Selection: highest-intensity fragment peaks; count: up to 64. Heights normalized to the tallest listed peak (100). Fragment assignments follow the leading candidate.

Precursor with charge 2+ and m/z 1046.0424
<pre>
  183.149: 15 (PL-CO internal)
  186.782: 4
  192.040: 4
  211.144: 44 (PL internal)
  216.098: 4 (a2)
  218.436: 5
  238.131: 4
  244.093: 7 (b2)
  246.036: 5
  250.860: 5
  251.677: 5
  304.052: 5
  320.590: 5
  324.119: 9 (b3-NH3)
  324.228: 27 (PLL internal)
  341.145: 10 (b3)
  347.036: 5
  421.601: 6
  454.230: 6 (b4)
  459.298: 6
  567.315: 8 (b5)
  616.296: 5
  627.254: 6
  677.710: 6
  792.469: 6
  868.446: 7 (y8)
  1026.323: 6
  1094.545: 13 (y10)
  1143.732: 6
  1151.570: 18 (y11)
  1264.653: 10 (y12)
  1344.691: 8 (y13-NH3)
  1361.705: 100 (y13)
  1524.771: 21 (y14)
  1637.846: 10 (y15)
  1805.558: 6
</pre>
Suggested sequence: NEPLLYPLGPETGIGYTTR 0.99
PTMs: none
Explained intensity: 76%
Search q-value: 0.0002
Organism: Chlorobaculum tepidum
Measured neutral mass: 2090.070 Da
Residues whose order the peaks leave open: N1-E2, P10-E11, T12-R19

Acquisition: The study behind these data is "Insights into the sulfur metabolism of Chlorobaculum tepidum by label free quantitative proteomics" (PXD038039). Sample source (organism): Chlorobaculum tepidum TLS. Sample details: material: extracellular sulfur globules; time: 20 hours post incubation. Cleavage enzyme: trypsin. Fragmentation method: HCD.